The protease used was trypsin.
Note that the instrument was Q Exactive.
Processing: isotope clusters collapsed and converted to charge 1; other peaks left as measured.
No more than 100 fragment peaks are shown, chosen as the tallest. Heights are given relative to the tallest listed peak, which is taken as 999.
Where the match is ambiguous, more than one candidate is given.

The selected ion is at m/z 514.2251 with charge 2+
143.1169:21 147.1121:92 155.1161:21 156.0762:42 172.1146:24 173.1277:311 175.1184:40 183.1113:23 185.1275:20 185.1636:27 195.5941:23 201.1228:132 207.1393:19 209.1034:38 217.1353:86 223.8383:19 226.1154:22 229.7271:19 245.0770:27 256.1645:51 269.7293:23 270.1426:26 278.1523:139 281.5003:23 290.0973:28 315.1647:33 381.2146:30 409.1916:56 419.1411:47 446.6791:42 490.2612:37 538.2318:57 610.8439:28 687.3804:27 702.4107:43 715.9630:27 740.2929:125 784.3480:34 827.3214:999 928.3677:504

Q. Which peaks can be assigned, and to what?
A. y1 147.1121, y2 278.1523, y3 409.1916, y4 538.2318, y6 740.2929, y7 827.3214, y8 928.3677, b2 201.1228, b2-H2O 183.1113, b3-H2O 270.1426, a2 173.1277, int. DE 245.0770, int. SSD 290.0973, int. SSDE 419.1411

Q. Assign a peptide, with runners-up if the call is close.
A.
#1 VTSSDEMMK (very high)

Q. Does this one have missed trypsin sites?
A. No, none.

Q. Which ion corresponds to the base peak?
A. The ion y7 gives the peak at m/z 827.3214; it corresponds to the last 7 residues (SSDEMMK), charge 1+.

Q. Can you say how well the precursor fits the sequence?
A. We calculate m/z 514.2254, so the error is -0.5 ppm.